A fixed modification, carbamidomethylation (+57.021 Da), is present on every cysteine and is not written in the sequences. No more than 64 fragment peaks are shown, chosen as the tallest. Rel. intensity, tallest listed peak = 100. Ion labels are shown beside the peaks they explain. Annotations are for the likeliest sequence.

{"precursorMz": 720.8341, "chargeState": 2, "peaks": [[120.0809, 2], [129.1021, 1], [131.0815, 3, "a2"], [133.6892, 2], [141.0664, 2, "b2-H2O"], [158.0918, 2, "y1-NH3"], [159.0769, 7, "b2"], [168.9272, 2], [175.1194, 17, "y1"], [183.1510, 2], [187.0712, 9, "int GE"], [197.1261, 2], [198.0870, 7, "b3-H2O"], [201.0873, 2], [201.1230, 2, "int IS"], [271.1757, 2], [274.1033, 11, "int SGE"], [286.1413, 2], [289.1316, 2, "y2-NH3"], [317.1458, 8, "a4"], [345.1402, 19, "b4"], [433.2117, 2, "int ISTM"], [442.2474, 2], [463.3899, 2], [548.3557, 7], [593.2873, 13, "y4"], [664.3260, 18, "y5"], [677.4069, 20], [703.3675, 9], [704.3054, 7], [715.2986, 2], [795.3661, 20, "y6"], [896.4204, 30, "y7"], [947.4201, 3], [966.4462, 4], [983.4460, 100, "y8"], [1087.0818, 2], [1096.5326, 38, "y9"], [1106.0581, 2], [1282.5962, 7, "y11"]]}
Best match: ASGEISTMATWMR - firm, 99%
Modified residues: none
Elemental formula: C60H97N17O20S2
Theoretical neutral mass: 1439.6537 Da
Precursor error: -0.1 ppm
Bonds covered: 8 of 12
Protein match: Glutamate--cysteine ligase (LOC113492726, A0A7E5VCZ2)
Residues: 589-601
Organism: Trichoplusia ni
Order taken from the database: A1-S2, G3-E4, T10-M12

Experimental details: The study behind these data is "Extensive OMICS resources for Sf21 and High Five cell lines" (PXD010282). Organisms in this study: Spodoptera frugiperda and Trichoplusia ni. Digestion protease: trypsin. Processing: isotope clusters collapsed and converted to charge 1; other peaks left as measured.